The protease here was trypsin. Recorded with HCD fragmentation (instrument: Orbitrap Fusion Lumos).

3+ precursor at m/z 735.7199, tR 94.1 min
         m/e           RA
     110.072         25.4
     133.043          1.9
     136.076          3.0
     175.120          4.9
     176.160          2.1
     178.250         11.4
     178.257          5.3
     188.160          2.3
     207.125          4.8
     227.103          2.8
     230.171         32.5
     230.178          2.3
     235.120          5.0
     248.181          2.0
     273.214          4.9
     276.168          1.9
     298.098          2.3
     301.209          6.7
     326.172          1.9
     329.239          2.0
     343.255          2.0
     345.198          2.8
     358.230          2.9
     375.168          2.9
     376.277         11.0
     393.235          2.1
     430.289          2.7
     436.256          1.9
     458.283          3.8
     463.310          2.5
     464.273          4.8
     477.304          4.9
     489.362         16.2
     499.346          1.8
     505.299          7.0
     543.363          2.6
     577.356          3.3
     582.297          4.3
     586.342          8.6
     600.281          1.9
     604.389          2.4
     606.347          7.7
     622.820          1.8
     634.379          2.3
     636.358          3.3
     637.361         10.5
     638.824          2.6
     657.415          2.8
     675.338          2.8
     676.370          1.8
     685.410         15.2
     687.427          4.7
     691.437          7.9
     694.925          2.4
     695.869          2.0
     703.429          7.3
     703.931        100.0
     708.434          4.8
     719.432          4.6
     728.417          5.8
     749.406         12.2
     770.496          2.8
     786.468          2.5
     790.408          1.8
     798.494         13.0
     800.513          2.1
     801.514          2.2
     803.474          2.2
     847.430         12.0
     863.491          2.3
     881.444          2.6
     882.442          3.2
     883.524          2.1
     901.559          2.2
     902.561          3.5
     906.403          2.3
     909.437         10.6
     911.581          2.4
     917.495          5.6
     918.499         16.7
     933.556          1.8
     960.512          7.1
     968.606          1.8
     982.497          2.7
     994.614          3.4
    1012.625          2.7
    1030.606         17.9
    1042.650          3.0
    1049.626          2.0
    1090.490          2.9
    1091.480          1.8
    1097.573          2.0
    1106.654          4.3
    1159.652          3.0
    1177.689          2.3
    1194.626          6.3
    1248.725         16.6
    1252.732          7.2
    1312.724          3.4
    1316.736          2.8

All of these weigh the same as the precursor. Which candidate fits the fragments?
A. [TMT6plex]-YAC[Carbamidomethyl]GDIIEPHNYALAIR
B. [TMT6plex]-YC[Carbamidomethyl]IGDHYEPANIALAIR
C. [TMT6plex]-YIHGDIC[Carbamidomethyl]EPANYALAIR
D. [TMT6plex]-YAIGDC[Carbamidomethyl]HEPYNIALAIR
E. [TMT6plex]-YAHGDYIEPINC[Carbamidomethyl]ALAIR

The answer is D, [TMT6plex]-YAIGDC[Carbamidomethyl]HEPYNIALAIR. Number of matched b and y ions: 5 for A, 4 for B, 4 for C, 12 for D and 4 for E.

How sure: very strong
Peak labels: 110.072 -> imm. H, 133.043 -> imm. C(cam), 136.076 -> imm. Y, 175.120 -> y1, 230.171 -> whole tag, 393.235 -> b1, 464.273 -> b2, 543.363 -> y5, 577.356 -> b3, 634.379 -> b4, 749.406 -> b5, 770.496 -> y7, 881.444 -> a6, 909.437 -> b6, 933.556 -> y8, 1030.606 -> y9, 1159.652 -> y10